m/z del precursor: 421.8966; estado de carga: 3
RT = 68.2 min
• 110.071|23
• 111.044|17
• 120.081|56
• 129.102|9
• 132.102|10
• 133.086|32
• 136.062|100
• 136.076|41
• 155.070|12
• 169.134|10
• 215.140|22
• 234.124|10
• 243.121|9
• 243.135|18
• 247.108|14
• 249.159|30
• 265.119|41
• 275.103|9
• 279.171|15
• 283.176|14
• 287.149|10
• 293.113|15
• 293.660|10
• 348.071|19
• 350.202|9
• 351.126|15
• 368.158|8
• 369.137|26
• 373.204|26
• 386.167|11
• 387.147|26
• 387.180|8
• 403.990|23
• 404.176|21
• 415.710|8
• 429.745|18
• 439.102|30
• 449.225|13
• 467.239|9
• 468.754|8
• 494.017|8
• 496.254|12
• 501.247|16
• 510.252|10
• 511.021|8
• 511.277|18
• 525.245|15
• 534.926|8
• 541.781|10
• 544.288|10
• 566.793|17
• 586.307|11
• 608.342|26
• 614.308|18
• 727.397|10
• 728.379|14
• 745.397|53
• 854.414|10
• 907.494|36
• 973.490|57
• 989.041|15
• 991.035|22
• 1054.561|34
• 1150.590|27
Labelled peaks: {"y1": 132.102, "y2": 279.171, "y5": 608.342, "y6": 745.397, "y6²⁺": 373.204, "y7²⁺": 429.745, "y8²⁺": 511.277, "y9": 1150.590, "b2": 243.135, "b9²⁺": 566.793, "y6-H2O": 727.397, "y6-NH3": 728.379, "a2": 215.140, "int HSKN": 467.239, "int YIHS": 501.247, "imm H": 110.071, "imm F": 120.081, "imm Y": 136.076}
Sequence: IEYIHSKNFI, confident
PTMs: none
Molecular formula: C60H90N14O16
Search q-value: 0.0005
Residues whose order the peaks leave open: S6-N8

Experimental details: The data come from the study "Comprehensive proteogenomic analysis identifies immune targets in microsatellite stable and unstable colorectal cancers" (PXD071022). The sample comes from Homo sapiens. The peptides were analyzed without enzymatic digestion. Data were collected on Orbitrap Ascend.